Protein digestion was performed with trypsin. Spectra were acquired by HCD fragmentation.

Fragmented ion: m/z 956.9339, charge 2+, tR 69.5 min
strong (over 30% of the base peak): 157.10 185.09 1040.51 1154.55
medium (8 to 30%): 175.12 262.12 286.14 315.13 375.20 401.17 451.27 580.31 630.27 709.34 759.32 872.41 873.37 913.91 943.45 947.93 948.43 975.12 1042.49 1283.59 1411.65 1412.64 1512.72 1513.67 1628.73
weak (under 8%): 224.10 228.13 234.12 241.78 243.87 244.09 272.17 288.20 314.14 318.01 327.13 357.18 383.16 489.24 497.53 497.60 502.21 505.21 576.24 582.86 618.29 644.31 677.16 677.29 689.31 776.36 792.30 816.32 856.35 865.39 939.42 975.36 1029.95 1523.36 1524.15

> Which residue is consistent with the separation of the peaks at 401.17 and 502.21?
The spacing comes out at 101.04. That corresponds to threonine (T), residue mass 101.05.

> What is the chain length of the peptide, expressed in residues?
Residues: 16.

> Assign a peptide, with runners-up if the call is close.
{"SPTN(deam)TQENPAYEEYIR": "confident, 98%"}

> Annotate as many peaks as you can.
175.12  y1
288.20  y2
451.27  y3
580.31  y4
709.34  y5
872.41  y6
943.45  y7
1040.51  y8
1154.55  y9
1283.59  y10
1411.65  y11
1512.72  y12
185.09  b2
286.14  b3
401.17  b4
502.21  b5
630.27  b6
759.32  b7
873.37  b8
383.16  b4-H2O
157.10  a2
947.93  precursor-H2O 2+
948.43  precursor-NH3 2+
244.09  int. EN

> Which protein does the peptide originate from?
Peroxisomal acyl-coenzyme A oxidase 2 (ACOX2, Q99424), residues 656 to 671.

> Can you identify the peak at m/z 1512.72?
The ion y12 gives the peak at m/z 1512.72; it corresponds to the last 12 residues (TQENPAYEEYIR), charge 1+.